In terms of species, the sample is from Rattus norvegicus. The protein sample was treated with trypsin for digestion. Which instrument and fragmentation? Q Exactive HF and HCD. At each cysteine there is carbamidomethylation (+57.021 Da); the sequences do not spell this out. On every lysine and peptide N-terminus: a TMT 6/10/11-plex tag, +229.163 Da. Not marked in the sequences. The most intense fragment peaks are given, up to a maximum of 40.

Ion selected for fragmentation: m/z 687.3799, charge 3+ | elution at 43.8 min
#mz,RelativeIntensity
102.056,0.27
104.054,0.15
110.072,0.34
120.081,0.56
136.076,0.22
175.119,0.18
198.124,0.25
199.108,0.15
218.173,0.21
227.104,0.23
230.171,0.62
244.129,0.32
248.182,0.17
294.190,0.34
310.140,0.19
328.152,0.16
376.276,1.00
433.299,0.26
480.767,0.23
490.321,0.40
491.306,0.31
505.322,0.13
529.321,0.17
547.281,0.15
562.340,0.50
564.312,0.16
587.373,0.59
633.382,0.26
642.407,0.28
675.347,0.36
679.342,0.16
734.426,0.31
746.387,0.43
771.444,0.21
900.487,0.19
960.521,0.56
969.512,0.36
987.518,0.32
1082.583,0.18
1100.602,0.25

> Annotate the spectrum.
102.056 = imm E, 199.108 = int. PE-CO, 227.104 = int. PE, 230.171 = cleaved tag, 244.129 = int. TAA, 310.140 = int. PET-H2O, 328.152 = int. PET, 376.276 = y1, 480.767 = y7++, 491.306 = y2, 529.321 = b3, 562.340 = y3, 633.382 = y4, 642.407 = b4, 734.426 = y5, 771.444 = b5, 900.487 = b6, 960.521 = y7, 969.512 = b7-H2O, 987.518 = b7, 1082.583 = b8-H2O, 1100.602 = b8

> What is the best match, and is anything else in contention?
ELGIEESLPETAADK
How sure: very strong, 99%

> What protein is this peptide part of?
Circadian locomoter output cycles protein kaput (Clock, A0A0G2K8N0), residues 388 to 402.